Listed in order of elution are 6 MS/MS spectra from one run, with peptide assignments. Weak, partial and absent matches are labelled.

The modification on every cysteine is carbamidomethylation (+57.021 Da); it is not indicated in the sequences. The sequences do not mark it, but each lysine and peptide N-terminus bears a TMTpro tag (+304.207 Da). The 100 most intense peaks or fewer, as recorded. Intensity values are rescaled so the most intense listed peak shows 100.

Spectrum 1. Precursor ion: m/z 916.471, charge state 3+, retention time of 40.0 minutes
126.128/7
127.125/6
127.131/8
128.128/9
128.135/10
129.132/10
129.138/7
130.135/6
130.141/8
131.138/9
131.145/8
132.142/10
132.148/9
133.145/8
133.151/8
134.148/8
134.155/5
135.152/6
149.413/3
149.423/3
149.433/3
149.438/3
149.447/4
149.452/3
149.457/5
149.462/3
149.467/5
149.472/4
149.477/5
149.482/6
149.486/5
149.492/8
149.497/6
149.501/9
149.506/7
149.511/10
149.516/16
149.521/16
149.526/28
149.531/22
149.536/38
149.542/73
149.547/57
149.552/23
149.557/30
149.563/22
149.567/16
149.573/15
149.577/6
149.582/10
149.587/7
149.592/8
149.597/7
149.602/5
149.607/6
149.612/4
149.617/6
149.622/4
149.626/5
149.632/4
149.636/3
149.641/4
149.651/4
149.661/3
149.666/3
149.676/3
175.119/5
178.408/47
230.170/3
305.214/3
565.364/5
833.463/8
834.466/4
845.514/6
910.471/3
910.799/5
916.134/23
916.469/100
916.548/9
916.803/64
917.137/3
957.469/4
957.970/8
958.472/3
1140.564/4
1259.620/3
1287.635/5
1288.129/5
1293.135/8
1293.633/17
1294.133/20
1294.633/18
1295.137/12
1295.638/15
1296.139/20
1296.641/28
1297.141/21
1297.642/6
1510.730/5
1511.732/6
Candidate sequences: no peptide assigned

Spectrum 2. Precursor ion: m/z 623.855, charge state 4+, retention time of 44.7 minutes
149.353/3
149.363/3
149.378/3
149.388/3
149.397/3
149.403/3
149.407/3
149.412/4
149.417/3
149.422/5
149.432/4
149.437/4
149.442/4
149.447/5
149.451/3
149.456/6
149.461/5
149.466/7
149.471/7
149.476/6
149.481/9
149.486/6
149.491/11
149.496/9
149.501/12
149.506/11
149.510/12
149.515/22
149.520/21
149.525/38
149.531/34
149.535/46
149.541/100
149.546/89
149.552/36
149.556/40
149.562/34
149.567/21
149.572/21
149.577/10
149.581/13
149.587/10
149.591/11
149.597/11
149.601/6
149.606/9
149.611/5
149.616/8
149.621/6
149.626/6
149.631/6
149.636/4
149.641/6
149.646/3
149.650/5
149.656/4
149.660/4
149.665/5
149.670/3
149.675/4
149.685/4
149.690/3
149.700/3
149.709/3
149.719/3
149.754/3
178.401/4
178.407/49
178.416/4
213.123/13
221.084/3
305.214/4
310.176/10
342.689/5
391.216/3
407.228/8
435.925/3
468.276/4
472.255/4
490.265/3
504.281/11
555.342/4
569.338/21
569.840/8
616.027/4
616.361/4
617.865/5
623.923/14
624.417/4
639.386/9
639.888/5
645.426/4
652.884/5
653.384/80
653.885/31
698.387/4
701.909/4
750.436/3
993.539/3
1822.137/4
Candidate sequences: {"TAPPRPNVPAPPPPTPPPPPPP": 0.90}
Monoisotopic mass: 2491.3912 Da
Cleavages seen: 10 of 21
Order taken from the database: T1-V8, P13-T15
What each peak is: 213.123 -> y(2), 310.176 -> y(3), 407.228 -> y(4), 504.281 -> y(5), 698.387 -> y(7), 993.539 -> y(10), 569.338 -> b(8)^2, 617.865 -> b(9)^2, 653.384 -> b(10)^2, 701.909 -> b(11)^2, 750.436 -> b(12)^2, 305.214 -> intact tag, 569.840 -> b(8)^2 M+1, 653.885 -> b(10)^2 M+1

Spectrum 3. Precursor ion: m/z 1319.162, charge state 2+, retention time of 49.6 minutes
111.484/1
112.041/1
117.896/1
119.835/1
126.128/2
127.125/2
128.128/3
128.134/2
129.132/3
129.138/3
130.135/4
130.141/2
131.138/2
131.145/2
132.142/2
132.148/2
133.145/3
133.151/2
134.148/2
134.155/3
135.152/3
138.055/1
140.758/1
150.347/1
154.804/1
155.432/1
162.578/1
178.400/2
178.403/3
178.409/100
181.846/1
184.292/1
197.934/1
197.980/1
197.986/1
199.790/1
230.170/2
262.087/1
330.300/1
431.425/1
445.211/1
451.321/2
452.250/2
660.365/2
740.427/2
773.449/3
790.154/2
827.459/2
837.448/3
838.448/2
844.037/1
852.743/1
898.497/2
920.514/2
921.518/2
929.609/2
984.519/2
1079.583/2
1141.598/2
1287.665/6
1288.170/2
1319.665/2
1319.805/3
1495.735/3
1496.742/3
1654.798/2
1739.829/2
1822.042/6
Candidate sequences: {"M[Oxidation]ASNIFGTPEENQASW[Dioxidation]AK": 0.40}
What each peak is: 451.321 -> y(1), 740.427 -> y(3), 827.459 -> y(4), 898.497 -> y(5), 1495.735 -> y(10), 452.250 -> b(1), 837.448 -> b(5), 984.519 -> b(6), 1739.829 -> b(13), 660.365 -> b(4)-CH4SO, 773.449 -> b(5)-CH4SO, 920.514 -> b(6)-CH4SO, 126.128 -> tag reporter, 127.125 -> tag reporter, 128.128 -> tag reporter, 128.134 -> tag reporter, 129.132 -> tag reporter, 129.138 -> tag reporter, 130.135 -> tag reporter, 130.141 -> tag reporter, 131.138 -> tag reporter, 131.145 -> tag reporter, 132.142 -> tag reporter, 132.148 -> tag reporter, 133.145 -> tag reporter, 133.151 -> tag reporter, 134.148 -> tag reporter, 134.155 -> tag reporter, 135.152 -> tag reporter, 838.448 -> b(5) M+1, 1496.742 -> y(10) M+1

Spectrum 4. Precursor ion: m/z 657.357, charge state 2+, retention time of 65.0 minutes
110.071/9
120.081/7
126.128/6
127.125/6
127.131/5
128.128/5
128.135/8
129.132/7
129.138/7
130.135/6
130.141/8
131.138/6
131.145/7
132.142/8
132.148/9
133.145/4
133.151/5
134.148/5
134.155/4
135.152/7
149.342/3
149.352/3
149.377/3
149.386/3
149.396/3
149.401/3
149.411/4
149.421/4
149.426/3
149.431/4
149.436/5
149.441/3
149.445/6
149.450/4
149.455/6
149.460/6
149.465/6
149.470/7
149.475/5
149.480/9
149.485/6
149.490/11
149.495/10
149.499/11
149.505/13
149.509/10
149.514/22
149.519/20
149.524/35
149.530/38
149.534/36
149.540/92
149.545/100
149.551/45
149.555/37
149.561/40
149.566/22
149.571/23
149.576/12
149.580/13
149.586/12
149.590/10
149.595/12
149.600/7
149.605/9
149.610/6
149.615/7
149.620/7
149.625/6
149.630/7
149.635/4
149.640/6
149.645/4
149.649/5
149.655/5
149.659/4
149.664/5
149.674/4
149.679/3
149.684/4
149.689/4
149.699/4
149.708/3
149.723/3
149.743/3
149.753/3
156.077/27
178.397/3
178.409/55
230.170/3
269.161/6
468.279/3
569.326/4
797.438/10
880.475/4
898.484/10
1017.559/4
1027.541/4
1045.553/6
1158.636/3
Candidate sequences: {"YTLDTFLH": 0.80}
What each peak is: 156.077 -> y(1), 269.161 -> y(2), 468.279 -> b(1), 569.326 -> b(2), 797.438 -> b(4), 898.484 -> b(5), 1045.553 -> b(6), 1158.636 -> b(7), 880.475 -> b(5)-H2O, 1027.541 -> b(6)-H2O, 1017.559 -> a(6), 110.071 -> Imm-H, 120.081 -> Imm-F, 126.128 -> tag reporter, 127.125 -> tag reporter, 127.131 -> tag reporter, 128.128 -> tag reporter, 128.135 -> tag reporter, 129.132 -> tag reporter, 129.138 -> tag reporter, 130.135 -> tag reporter, 130.141 -> tag reporter, 131.138 -> tag reporter, 131.145 -> tag reporter, 132.142 -> tag reporter, 132.148 -> tag reporter, 133.145 -> tag reporter, 133.151 -> tag reporter, 134.148 -> tag reporter, 134.155 -> tag reporter, 135.152 -> tag reporter

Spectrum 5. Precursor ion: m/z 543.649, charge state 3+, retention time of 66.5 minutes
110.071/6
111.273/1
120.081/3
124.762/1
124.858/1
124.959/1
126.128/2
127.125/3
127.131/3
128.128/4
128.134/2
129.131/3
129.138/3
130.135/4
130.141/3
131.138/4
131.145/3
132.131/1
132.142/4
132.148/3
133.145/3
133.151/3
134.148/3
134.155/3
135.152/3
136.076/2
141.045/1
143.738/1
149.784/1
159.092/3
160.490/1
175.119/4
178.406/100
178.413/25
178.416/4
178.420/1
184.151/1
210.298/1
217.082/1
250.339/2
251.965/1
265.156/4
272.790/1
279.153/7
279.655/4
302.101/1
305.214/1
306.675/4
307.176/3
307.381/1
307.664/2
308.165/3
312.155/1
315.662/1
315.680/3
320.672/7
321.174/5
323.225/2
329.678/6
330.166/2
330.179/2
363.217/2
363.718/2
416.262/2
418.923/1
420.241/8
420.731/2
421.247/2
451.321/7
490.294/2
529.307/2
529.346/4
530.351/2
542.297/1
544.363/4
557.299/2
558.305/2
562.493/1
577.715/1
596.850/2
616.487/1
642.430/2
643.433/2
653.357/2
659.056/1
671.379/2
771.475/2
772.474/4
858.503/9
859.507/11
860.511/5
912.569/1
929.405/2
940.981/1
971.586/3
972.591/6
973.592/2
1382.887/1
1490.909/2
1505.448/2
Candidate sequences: {"N[Deamidated]HTLSELLQLR": 0.99}
Monoisotopic mass: 1627.9218 Da
Cleavages seen: 9 of 10
Order taken from the database: Q9-L10
What each peak is: 175.119 -> y(1), 416.262 -> y(3), 529.346 -> y(4), 642.430 -> y(5), 771.475 -> y(6), 858.503 -> y(7), 971.586 -> y(8), 420.241 -> b(1), 557.299 -> b(2), 279.153 -> b(2)^2, 329.678 -> b(3)^2, 320.672 -> b(3)-H2O^2, 420.731 -> b(5)-H2O^2, 529.307 -> a(2), 312.155 -> LSE-H2O internal, 330.166 -> LSE internal, 110.071 -> Imm-H, 305.214 -> intact tag, 126.128 -> tag reporter, 127.125 -> tag reporter, 127.131 -> tag reporter, 128.128 -> tag reporter, 128.134 -> tag reporter, 129.131 -> tag reporter, 129.138 -> tag reporter, 130.135 -> tag reporter, 130.141 -> tag reporter, 131.138 -> tag reporter, 131.145 -> tag reporter, 132.142 -> tag reporter, 132.148 -> tag reporter, 133.145 -> tag reporter, 133.151 -> tag reporter, 134.148 -> tag reporter, 134.155 -> tag reporter, 135.152 -> tag reporter, 279.655 -> b(2)^2 M+1, 321.174 -> b(3)-H2O^2 M+1, 330.179 -> b(3)^2 M+1, 421.247 -> b(1) M+1, 530.351 -> y(4) M+1

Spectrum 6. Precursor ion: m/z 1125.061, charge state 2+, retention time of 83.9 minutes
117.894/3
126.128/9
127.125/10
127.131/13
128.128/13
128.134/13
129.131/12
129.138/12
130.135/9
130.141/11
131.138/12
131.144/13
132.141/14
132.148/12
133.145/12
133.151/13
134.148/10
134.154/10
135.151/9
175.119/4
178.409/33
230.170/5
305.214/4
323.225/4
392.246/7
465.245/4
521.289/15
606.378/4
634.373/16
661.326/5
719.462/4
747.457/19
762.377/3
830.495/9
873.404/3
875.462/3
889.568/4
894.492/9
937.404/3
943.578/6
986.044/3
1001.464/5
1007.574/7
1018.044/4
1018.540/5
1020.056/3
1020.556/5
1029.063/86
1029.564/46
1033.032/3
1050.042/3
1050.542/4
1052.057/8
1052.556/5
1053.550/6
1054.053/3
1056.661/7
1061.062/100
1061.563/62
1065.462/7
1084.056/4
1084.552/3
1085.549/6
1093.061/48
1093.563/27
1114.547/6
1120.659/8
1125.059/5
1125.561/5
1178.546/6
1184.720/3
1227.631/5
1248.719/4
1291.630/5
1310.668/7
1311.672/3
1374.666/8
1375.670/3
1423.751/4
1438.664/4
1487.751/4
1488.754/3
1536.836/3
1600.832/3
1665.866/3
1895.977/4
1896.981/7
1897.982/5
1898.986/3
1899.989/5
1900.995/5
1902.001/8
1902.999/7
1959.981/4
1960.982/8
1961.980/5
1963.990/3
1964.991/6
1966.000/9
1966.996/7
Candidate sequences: {"SELLM[Oxidation]IIQM[Dioxidation]ETQSSMR": 0.25, "SELLM[Oxidation]IIQMETQSSM[Dioxidation]R": 0.10}
Localization is not certain.
What each peak is (top candidate): 175.119 -> y(1), 392.246 -> b(1), 521.289 -> b(2), 634.373 -> b(3), 747.457 -> b(4), 894.492 -> b(5), 1007.574 -> b(6), 1120.659 -> b(7), 1248.719 -> b(8), 1438.664 -> y(12)-CH4SO, 830.495 -> b(5)-CH4SO, 943.578 -> b(6)-CH4SO, 1056.661 -> b(7)-CH4SO, 1184.720 -> b(8)-CH4SO, 606.378 -> a(3), 719.462 -> a(4), 1093.061 -> precursor-CH4SO^2, 1125.059 -> precursor^2, 305.214 -> intact tag, 126.128 -> tag reporter, 127.125 -> tag reporter, 127.131 -> tag reporter, 128.128 -> tag reporter, 128.134 -> tag reporter, 129.131 -> tag reporter, 129.138 -> tag reporter, 130.135 -> tag reporter, 130.141 -> tag reporter, 131.138 -> tag reporter, 131.144 -> tag reporter, 132.141 -> tag reporter, 132.148 -> tag reporter, 133.145 -> tag reporter, 133.151 -> tag reporter, 134.148 -> tag reporter, 134.154 -> tag reporter, 135.151 -> tag reporter, 1093.563 -> precursor-CH4SO^2 M+1, 1125.561 -> precursor^2 M+1

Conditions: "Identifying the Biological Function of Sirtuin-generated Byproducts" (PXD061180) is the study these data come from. Source species: Homo sapiens. Sample conditions: strain: HCT116; material: cell lysate; extract: soluble fraction after 48-58 °C heat gradient; multiplexed treatments: water control, O-acetyl-ADP-ribose, ADP-ribose, nicotinamide, NAD, AMP (1 mM each). The peptides come from proteins digested with trypsin. For these measurements the instrument was Orbitrap Fusion Lumos and fragmentation was done by HCD.